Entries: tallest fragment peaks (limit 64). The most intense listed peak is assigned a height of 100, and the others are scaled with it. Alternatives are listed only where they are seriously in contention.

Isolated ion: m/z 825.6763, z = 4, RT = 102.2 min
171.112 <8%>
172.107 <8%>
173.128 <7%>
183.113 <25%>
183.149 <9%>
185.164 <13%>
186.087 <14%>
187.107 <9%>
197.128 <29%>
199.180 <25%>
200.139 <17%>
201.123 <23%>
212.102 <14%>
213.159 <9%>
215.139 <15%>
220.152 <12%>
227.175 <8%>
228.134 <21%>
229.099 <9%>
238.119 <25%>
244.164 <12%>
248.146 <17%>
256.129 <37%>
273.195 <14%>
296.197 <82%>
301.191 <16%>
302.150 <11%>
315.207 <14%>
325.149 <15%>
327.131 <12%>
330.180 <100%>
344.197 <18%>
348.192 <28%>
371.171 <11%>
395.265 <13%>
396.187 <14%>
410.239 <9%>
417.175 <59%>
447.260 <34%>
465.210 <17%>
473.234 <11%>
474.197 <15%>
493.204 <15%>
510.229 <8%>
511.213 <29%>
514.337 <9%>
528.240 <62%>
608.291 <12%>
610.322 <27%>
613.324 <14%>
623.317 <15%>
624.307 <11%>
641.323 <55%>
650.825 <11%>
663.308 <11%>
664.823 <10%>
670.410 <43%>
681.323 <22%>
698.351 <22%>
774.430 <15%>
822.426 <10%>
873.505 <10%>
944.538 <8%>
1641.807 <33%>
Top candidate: LPNDVEERDFIVVDPMLATGGSAVEAINSLK
P(correct): 0.60
Observed mass: 3298.676 Da
Peak labels: {"183.149": "a(2)", "608.291": "b(10) 2+", "664.823": "b(11) 2+", "774.430": "y(7)", "873.505": "y(8)", "944.538": "y(9)", "1641.807": "b(14)"}

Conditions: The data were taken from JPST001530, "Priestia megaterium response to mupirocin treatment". Source species: Priestia megaterium NBRC 15308 = ATCC 14581. The proteins were cleaved with trypsin. For these measurements the instrument was Q Exactive.